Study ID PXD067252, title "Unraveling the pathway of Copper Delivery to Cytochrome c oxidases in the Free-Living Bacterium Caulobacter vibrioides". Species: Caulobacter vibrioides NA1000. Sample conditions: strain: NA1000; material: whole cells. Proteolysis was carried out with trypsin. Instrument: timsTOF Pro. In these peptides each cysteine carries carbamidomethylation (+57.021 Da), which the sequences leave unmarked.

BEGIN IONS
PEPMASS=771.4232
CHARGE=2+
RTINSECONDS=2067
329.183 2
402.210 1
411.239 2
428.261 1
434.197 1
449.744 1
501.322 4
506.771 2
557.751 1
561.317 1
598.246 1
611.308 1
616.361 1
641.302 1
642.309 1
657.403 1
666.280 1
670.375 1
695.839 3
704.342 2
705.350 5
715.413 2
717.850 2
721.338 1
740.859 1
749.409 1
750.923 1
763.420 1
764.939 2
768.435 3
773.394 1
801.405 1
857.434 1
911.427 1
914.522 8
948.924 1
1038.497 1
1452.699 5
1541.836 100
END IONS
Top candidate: LNTALDQVADAVRR
Estimated probability: 90%
PTMs: none
Monoisotopic mass: 1540.8322 Da
Error: -0.2 ppm
Backbone bonds with an ion: 4 of 13
Source protein: Vitamin B12-dependent ribonucleotide reductase (CCNA_01966, A0A0H3C970)
Organism: Caulobacter vibrioides
Precursor neutral mass: 1540.832 Da
Order not fixed by the main ion series: L1-T3, A4-D6, Q7-A9, A11-R14
Explained peaks:
m/z 501.322: y4
m/z 616.361: y5
m/z 914.522: y8
m/z 329.183: b3
m/z 670.375: y6-17
m/z 768.435: y7-18
m/z 506.771: y9-17(2+)
m/z 611.308: b6-17
m/z 1541.836: parent